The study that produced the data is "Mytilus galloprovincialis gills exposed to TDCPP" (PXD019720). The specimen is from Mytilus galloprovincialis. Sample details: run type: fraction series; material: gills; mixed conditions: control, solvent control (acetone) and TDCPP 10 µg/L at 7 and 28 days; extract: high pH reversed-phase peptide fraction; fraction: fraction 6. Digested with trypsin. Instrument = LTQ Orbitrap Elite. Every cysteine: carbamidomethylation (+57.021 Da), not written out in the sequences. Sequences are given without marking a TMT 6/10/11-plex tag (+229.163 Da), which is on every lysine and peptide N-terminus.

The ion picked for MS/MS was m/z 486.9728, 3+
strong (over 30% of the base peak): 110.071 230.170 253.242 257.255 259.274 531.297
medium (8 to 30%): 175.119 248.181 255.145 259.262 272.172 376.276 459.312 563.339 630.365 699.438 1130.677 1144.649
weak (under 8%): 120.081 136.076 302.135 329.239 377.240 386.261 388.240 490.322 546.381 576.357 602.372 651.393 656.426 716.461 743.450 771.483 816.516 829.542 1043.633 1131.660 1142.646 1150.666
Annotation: y1 (175.119); tag ion (230.170); y2-NH3 (255.145); y2 (272.172); SDV internal (302.135); b1 (329.239); b3 (531.297); a4 (602.372); b4 (630.365); y4-NH3 (699.438); y4 (716.461); b5 (743.450); y5 (829.542); y7 (1043.633); y8 (1130.677)
Assignment: VSDVISKPR, probability 0.99
Calculated monoisotopic mass: 1457.8972 Da | Intensity explained: 34% | Bond coverage: 7 of 8 | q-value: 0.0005 | Protein's organism: Mytilus galloprovincialis